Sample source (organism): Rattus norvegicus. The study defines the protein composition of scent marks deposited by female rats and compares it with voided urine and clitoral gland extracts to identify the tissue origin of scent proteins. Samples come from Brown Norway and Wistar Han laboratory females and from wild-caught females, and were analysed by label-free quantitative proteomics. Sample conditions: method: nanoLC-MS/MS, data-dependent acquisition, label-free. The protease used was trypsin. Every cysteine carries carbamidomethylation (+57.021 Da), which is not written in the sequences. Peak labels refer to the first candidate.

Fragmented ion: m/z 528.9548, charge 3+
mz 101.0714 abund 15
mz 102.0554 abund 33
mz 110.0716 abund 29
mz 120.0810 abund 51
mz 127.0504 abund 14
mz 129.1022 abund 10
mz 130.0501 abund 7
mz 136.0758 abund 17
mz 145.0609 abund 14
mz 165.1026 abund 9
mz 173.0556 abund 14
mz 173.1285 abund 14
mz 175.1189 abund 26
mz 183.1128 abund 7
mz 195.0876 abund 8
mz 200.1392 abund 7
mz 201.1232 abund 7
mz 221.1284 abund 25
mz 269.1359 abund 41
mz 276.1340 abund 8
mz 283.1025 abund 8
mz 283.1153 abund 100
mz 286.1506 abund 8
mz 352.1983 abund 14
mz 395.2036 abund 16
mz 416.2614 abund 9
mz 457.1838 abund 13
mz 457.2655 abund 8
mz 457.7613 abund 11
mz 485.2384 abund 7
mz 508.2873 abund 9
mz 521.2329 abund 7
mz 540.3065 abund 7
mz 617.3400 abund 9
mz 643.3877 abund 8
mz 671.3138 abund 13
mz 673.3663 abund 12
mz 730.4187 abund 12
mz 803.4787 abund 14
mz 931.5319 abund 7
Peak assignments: 175.12: y1 +R, 416.26: y3 +IQ, 643.39: y5 +IN, 730.42: y6 +S, 352.20: b3 +TIH, 671.31: b6 +GFD, 286.15: y2-NH3, 457.18: internal HGFD, 101.07: Q immonium, 110.07: H immonium, 120.08: F immonium
Candidate peptides: {"TIHGFDLASINIQR": "90%"}
Molecular formula: C70H113N21O21; Calculated monoisotopic mass: 1583.8420 Da; Precursor mass error: +0.4 ppm; Backbone bonds with an ion: 6 of 13; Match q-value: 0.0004; Protein: Lactoperoxidase (Lpo, A0ABK0KX43); Taxon: Rattus norvegicus; Neutral mass: 1583.843 Da; Specificity: one end was not made by the enzyme; Order not fixed by the main ion series: T1-H3, G4-D6, L7-A8, I10-N11, I12-Q13